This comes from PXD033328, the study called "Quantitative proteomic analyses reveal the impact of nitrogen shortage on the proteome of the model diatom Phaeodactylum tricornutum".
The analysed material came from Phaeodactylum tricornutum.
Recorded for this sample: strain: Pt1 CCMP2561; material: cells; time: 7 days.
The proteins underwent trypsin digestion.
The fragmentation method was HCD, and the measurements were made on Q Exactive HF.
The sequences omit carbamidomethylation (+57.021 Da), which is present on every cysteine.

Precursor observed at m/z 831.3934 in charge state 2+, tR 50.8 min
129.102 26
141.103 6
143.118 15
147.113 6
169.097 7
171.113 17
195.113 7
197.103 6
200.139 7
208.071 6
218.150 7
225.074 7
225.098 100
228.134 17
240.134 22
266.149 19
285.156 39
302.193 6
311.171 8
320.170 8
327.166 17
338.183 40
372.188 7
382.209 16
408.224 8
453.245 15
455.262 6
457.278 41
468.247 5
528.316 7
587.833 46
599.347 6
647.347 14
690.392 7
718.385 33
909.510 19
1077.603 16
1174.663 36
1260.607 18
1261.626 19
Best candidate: SHLPSFM[+15.9949]EAQEELK
P(correct): 60%
Ions assigned:
129.102 26 y1-H2O
141.103 6 ?
143.118 15 ?
147.113 6 y1
169.097 7 ?
171.113 17 ?
195.113 7 ?
197.103 6 a2
200.139 7 ?
208.071 6 ?
218.150 7 ?
225.074 7 ?
225.098 100 b2
228.134 17 ?
240.134 22 ?
266.149 19 ?
285.156 39 ?
302.193 6 ?
311.171 8 ?
320.170 8 b3-H2O
327.166 17 ?
338.183 40 b3
372.188 7 ?
382.209 16 ?
408.224 8 ?
453.245 15 ?
455.262 6 ?
457.278 41 ?
468.247 5 ?
528.316 7 ?
587.833 46 ?
599.347 6 ?
647.347 14 ?
690.392 7 ?
718.385 33 ?
909.510 19 ?
1077.603 16 ?
1174.663 36 ?
1260.607 18 y11-CH4SO
1261.626 19 ?